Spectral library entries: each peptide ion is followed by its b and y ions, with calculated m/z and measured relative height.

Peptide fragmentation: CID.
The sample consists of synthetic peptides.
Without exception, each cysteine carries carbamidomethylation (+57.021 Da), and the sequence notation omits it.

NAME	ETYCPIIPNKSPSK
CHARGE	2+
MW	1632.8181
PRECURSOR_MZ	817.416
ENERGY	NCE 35
mz Height Annotation
331.20 7.0 y3
394.16 2.0 b3
418.23 7.0 y4
540.82 7.0 y10^2
546.32 2.0 y5
554.19 6.0 b4
620.84 12.0 y11^2
660.37 2.0 y6
702.37 17.0 y12^2
744.36 2.0 b13^2
752.90 13.0 y13^2
757.42 100.0 y7
764.33 8.0 b6
870.50 17.0 y8
877.41 14.0 b7
983.59 5.0 y9
1080.64 69.0 y10
1240.67 5.0 y11
1303.64 4.0 b11
1403.74 1.0 y12
1487.72 1.0 b13

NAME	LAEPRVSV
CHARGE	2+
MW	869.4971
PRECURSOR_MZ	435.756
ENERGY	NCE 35
mz Height Annotation
185.13 52.0 b2
205.12 4.0 y2
314.17 31.0 b3
343.70 10.0 y6^2
377.22 6.0 b7^2
379.21 2.0 y7^2
557.34 100.0 y5
666.39 5.0 b6
686.38 74.0 y6
753.43 5.0 b7
757.42 12.0 y7

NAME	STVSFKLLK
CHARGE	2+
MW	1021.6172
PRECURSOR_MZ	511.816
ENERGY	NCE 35
mz Height Annotation
147.11 3.0 y1
189.09 11.0 b2
260.20 7.0 y2
288.16 2.0 b3
325.68 2.0 b6^2
368.24 3.0 y6^2
373.28 10.0 y3
375.19 4.0 b4
417.78 100.0 y7^2
438.76 2.0 b8^2
468.30 30.0 y8^2
501.38 10.0 y4
522.26 1.0 b5
648.44 25.0 y5
650.35 3.0 b6
735.48 86.0 y6
763.43 11.0 b7
834.54 46.0 y7
876.52 25.0 b8

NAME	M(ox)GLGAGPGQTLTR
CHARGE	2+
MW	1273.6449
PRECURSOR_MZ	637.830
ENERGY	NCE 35
mz Height Annotation
205.06 8.0 b2
276.17 9.0 y2
318.15 22.0 b3
375.17 7.0 b4
386.72 2.0 y7^2
389.25 8.0 y3
415.23 3.0 y8^2
446.21 25.0 b5
479.26 3.0 y10^2
490.30 18.0 y4
503.23 8.0 b6
535.80 13.0 y11^2
564.31 2.0 y12^2
600.28 1.0 b7
618.36 3.0 y5
675.38 2.0 y6
772.43 53.0 y7
785.36 5.0 b9
829.45 100.0 y8
886.41 2.0 b10
900.49 21.0 y9
957.51 83.0 y10
999.49 7.0 b11
1070.60 3.0 y11
1100.54 4.0 b12

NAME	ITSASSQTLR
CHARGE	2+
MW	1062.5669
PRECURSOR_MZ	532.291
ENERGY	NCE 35
mz Height Annotation
175.12 3.0 y1
215.14 24.0 b2
288.20 6.0 y2
302.17 1.0 b3
373.21 6.0 b4
389.25 9.0 y3
425.22 12.0 y8^2
460.24 5.0 b5
475.75 10.0 y9^2
517.31 7.0 y4
604.34 20.0 y5
675.33 3.0 b7
691.37 36.0 y6
762.41 12.0 y7
776.38 2.0 b8
849.44 100.0 y8
889.46 4.0 b9
950.49 8.0 y9

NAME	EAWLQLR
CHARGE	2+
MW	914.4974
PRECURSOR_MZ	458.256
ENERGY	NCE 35
mz Height Annotation
175.12 19.0 y1
201.09 4.0 b2
288.20 79.0 y2
358.22 39.0 y5^2
387.17 8.0 b3
393.73 1.0 y6^2
416.26 100.0 y3
500.25 4.0 b4
529.35 41.0 y4
628.31 3.0 b5
715.42 19.0 y5
741.39 2.0 b6